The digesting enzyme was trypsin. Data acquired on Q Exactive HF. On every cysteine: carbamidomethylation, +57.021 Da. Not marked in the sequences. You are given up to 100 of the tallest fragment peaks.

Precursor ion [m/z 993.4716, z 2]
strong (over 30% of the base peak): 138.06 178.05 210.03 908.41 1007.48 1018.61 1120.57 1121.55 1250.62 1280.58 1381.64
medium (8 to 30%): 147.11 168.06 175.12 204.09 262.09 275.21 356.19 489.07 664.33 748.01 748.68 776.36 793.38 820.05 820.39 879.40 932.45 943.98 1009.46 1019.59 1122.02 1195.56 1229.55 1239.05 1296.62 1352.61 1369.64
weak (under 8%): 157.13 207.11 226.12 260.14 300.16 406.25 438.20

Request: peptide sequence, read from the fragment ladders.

Precursor at m/z 993.4716 and 2+, hence neutral mass 1984.929 Da.

y ions: C-terminus first, starting mass water plus a proton (19.018):
y1 147.11: +128.09 = K
y2 275.21: +128.10 = K
y3 406.25: +131.04 = M
y5 664.33: +258.08 = possibly E + E
y6 793.38: +129.05 = E
y7 908.41: +115.03 = D
y8 1007.48: +99.07 = V
y9 1120.57: +113.09 = L/I
y10 1280.58: +160.01 = C(+57.02)
y11 1381.64: +101.06 = T
The whole peptide (MH+) lies 604.30 above the last y ion, matching a gap that this step does not resolve

These singly charged ions give only part of the sequence: [604.30]TCLVDE[258.08]MKK. Any L could be I.

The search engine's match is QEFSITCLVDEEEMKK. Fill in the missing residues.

604.30 = QEFSI (calculated 604.286)
258.08 = EE (calculated 258.085)
Calculated mass 1984.912 Da; observed 1984.929 Da.

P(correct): 90%
Explained peaks:
147.11	y1
275.21	y2
406.25	y3
664.33	y5
793.38	y6
908.41	y7
1007.48	y8
1120.57	y9
1280.58	y10
1381.64	y11
776.36	y6-NH3